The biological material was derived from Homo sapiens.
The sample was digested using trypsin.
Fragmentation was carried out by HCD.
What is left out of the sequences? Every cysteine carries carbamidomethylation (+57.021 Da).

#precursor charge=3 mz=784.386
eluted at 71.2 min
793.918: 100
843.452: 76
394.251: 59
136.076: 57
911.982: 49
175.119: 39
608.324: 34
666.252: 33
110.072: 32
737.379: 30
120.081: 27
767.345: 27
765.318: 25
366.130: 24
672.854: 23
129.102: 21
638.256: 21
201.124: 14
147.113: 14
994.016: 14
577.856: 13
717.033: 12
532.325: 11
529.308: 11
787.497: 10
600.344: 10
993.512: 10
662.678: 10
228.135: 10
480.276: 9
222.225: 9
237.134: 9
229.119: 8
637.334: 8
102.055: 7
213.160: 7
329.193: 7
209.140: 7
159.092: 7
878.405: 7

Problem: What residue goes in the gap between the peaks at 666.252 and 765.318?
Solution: Gap 99.066: valine (V), residue mass 99.068.

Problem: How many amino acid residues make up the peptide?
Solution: It has 20 residues.

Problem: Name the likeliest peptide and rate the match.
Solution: SDYYHVLEAANEGDVRPFIR (near certain)

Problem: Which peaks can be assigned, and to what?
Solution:
  102.055 E immonium
  110.072 H immonium
  120.081 F immonium
  136.076 Y immonium
  175.119 y1+
  209.140 int(HV-CO)
  213.160 int(VL)
  237.134 int(HV)
  366.130 b3+
  394.251 y6++
  480.276 y8++
  532.325 y4+
  637.334 y11++
  638.256 a5+
  662.678 y17+++
  666.252 b5+
  672.854 y12++
  717.033 y18+++
  737.379 y13++
  765.318 b6+
  787.497 y6+
  793.918 y14++
  843.452 y15++
  878.405 b7+
  911.982 y16++
  993.512 y17++
  994.016 y17++ isotope